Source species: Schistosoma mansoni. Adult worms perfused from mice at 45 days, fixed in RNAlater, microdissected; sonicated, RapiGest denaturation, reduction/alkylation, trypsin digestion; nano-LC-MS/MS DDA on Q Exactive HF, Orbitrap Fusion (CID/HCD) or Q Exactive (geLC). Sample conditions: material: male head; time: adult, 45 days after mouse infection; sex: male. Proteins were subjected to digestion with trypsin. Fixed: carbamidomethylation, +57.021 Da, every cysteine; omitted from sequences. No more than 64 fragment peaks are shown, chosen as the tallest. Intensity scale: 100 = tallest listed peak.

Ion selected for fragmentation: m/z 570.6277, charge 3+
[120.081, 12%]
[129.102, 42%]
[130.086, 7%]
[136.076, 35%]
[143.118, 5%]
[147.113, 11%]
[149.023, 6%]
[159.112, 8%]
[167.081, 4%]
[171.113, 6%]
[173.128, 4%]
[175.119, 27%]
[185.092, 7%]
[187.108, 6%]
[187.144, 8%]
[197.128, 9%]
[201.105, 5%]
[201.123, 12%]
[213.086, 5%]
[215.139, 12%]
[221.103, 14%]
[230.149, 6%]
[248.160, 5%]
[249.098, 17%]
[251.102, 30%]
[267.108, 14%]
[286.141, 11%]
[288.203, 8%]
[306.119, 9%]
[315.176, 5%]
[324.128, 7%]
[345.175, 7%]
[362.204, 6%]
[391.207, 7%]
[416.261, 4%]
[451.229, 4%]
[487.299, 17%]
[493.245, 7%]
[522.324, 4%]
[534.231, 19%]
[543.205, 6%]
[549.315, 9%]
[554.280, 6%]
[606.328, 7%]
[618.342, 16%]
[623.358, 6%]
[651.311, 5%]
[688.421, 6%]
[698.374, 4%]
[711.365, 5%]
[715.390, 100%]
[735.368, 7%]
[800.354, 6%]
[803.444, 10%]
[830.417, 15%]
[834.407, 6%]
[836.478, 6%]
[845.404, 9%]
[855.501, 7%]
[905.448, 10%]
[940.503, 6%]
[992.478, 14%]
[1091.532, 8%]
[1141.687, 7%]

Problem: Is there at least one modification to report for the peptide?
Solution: Negative.

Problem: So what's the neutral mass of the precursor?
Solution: With 1.00728 as the proton mass, (m/z − 1.00728) × 3 = 1708.861 Da.

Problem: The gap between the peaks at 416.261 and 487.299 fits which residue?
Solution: Gap 71.038: alanine (A), residue mass 71.037.

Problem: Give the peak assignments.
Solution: 175.12 -> y1+; 416.26 -> y3+; 487.30 -> y4+; 618.34 -> y5+; 715.39 -> y6+; 830.42 -> y7+; 267.11 -> b2+; 324.13 -> b3+; 651.31 -> b6+; 940.50 -> y8-H2O+; 249.10 -> b2-H2O+; 306.12 -> b3-H2O+; 534.23 -> b5-H2O+; 286.14 -> int(GID); 345.18 -> int(TKD)

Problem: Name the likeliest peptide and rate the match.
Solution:
#1 EHGIDVTKDPMALQR [very strong]

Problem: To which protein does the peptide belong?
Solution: Putative heat shock protein 70 (Hsp70) (A0A3Q0KK62), residues 270 to 284.

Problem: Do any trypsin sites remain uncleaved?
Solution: Uncut after K8; total 1.